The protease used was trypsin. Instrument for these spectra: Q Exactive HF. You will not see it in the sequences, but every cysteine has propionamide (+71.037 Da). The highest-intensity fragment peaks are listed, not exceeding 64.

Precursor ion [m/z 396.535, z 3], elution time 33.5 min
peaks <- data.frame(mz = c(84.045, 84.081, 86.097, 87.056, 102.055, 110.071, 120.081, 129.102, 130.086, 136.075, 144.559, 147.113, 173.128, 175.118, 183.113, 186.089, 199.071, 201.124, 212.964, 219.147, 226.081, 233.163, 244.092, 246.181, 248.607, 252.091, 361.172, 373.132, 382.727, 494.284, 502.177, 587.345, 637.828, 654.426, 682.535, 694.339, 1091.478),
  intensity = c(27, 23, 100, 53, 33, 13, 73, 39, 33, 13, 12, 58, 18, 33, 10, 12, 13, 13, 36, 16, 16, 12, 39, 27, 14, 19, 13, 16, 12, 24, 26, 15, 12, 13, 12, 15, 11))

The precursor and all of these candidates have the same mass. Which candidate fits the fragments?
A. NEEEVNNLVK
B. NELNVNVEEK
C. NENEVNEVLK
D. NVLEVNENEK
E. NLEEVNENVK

A, peptide NEEEVNNLVK.

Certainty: firm, 99%
Peaks accounted for: immonium E-H2O 84.045, immonium K-NH3 84.081, immonium L/I 86.097, a1 87.056, immonium E 102.055, y1-H2O 129.102, y1-NH3 130.086, y1 147.113, b2-H2O 226.081, b2 244.092, y2 246.181, b3 373.132, b4 502.177, y5 587.345